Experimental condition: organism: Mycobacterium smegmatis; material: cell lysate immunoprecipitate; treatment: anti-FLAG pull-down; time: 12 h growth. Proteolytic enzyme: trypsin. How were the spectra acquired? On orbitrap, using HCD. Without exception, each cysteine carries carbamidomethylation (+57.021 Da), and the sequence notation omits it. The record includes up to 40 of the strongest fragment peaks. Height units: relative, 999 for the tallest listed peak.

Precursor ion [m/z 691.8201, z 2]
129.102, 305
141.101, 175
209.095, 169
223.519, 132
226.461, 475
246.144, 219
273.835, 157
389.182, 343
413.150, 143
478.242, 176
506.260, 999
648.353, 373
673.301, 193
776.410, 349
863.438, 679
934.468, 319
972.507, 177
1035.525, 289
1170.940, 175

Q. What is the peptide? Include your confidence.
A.
* ESMTASQAVTAMR	confident

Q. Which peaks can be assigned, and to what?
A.
  478.242 y4
  648.353 y6
  776.410 y7
  863.438 y8
  934.468 y9
  1035.525 y10

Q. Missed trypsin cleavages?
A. No site was missed.

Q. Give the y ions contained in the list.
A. y4, y6, y7, y8, y9 and y10.